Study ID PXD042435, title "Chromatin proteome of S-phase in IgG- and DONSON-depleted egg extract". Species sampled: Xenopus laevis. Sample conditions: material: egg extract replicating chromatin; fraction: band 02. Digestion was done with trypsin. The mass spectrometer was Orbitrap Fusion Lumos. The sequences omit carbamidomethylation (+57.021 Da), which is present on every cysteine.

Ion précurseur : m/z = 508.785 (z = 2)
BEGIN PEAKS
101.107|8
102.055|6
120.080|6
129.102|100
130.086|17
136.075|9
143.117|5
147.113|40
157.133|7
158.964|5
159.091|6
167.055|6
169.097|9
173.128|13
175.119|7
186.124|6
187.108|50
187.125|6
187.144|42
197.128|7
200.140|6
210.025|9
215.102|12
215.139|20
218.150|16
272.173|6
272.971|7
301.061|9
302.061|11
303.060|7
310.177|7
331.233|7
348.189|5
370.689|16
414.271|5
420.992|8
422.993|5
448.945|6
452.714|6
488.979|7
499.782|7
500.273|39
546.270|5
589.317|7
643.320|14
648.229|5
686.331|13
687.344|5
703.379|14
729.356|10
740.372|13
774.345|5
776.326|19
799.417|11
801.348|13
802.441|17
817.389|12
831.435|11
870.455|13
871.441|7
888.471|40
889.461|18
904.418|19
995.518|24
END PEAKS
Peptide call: KGLEEELAK (near certain)
Chemical formula: C44H77N11O16
Calculated monoisotopic mass: 1015.5550 Da
Explained intensity: 42%
Bond coverage: 6 of 8
Explained peaks:
  129.102 y1-H2O
  888.471 y8
  147.113 y1
  500.273 precursor-NH3++
  130.086 y1-NH3
  218.150 y2
  686.331 b6
  870.455 b8
  799.417 b7
  831.435 y7
  169.097 b2-NH3
  101.107 a1
  331.233 y3
  589.317 y5
  871.441 y8-NH3
  499.782 precursor-H2O++
  200.140 y2-H2O
  186.124 b2
  102.055 immonium E